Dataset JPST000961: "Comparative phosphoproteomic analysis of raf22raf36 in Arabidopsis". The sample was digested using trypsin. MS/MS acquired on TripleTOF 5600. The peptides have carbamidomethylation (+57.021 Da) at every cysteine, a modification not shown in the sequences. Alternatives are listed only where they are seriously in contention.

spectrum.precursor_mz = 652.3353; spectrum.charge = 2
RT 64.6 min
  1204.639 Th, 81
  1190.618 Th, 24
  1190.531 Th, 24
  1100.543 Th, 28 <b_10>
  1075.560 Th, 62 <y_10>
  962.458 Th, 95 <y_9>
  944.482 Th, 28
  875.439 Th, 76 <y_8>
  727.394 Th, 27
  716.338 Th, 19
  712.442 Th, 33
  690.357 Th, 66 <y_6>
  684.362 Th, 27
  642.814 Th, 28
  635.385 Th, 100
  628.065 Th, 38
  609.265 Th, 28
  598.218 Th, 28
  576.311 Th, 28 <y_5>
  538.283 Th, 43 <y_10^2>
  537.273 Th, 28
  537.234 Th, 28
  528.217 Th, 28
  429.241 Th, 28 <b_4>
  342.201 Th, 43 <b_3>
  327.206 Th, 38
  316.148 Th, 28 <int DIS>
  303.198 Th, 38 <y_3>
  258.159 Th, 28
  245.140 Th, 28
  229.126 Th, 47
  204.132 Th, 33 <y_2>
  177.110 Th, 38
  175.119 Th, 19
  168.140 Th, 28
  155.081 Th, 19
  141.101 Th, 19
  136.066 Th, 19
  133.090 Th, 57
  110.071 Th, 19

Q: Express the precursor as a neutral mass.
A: 1302.656 Da, found by subtracting 1.00728 from the m/z and multiplying the difference by 2.

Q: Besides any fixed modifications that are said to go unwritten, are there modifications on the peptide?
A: No reportable modification.

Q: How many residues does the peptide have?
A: It contains 12 residues.

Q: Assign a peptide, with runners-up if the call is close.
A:
#1 IDISGQNSWVGK (confident, 99%)